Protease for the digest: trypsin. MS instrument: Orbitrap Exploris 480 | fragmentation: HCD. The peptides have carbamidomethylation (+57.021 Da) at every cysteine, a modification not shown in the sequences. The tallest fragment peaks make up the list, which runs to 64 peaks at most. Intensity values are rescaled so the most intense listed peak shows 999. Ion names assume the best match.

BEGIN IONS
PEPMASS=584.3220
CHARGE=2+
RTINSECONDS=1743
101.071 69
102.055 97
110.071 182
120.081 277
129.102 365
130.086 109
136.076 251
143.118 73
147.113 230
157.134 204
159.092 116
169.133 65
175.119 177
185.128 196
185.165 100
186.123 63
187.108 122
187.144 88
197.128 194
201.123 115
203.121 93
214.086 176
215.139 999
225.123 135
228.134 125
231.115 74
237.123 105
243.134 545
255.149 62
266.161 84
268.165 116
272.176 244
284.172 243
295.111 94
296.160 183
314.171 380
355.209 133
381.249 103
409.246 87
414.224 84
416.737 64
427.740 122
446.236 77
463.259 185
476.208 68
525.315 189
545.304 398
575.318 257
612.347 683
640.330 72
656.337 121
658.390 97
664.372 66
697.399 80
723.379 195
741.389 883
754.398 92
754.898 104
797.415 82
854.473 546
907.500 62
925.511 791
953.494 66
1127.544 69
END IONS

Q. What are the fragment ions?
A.
147.113	y1 +K
284.172	y2 +H
355.209	y3 +A
525.315	y5 +GL
612.347	y6 +S
741.389	y7 +Q(+0.98)
854.473	y8 +L
427.740	y8 2+
925.511	y9 +A
463.259	y9 2+
243.134	b2 +EL
314.171	b3 +A
129.102	y1-H2O
130.086	y1-NH3
266.161	y2-H2O
723.379	y7-H2O
907.500	y9-H2O
225.123	b2-H2O
296.160	b3-H2O
409.246	b4-H2O
102.055	a1
215.139	a2
575.318	p-H2O 2+
157.134	int(LA-CO)
185.128	int(LA)
110.071	Imm-H

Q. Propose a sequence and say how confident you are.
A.
1. ELALQ(+0.98)SGLAHK, confident

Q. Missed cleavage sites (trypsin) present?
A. None were missed.

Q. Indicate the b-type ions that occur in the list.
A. b2 and b3.